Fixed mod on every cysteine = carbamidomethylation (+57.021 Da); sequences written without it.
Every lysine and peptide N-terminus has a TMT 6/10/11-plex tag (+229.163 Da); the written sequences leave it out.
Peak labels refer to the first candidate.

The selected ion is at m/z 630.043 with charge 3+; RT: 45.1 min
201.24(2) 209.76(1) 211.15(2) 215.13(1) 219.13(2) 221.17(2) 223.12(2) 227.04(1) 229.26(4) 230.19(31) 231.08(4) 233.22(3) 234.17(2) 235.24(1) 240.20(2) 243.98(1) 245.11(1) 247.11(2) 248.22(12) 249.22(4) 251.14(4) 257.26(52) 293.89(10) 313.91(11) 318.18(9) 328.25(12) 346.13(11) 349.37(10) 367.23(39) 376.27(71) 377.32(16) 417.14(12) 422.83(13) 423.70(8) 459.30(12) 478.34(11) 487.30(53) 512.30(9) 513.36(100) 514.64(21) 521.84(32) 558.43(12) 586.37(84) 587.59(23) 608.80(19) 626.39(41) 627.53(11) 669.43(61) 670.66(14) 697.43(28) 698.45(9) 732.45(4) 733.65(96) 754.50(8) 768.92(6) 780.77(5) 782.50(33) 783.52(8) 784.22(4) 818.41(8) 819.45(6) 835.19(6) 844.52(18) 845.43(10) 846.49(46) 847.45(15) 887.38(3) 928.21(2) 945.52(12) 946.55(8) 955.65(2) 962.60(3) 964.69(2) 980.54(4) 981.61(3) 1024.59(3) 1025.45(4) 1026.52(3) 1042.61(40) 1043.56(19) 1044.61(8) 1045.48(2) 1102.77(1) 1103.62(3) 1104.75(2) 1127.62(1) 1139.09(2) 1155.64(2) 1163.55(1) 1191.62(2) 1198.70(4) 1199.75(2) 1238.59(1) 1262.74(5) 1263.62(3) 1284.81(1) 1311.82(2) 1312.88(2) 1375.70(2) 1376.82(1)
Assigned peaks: y1 +K (376.27) | y2 +H (513.36) | y2^2 (257.26) | y3 +L (626.39) | y3^2 (313.91) | y4 +A (697.43) | y4^2 (349.37) | y5 +F (844.52) | y5^2 (422.83) | y6 +T (945.52) | y7 +P (1042.61) | y7^2 (521.84) | b3 +GTV (487.30) | b4 +V (586.37) | b4^2 (293.89) | b5^2 +M(+15.99) (367.23) | b6 +I (846.49) | b9 +PTF (1191.62) | b10 +A (1262.74) | b11 +L (1375.70) | y7-H2O (1024.59) | a3 (459.30) | a4 (558.43) | y1+i (377.32) | y3+i (627.53) | y4+i (698.45) | y5+i (845.43) | b6+i (847.45) | y6+i (946.55) | y7+i (1043.56) | b10+i (1263.62) | b11+i (1376.82)
Proposed peptide: GTVVM(+15.99)IPTFALHK (0.99)
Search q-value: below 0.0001 | Species: Mus musculus

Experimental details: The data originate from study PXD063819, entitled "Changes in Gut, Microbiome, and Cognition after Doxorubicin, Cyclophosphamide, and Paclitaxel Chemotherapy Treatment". The origin of the sample is Mus musculus. Digestion was done with trypsin. The peptides were measured on Orbitrap Eclipse. MS2 resolution: low (0.5 m/z tolerance).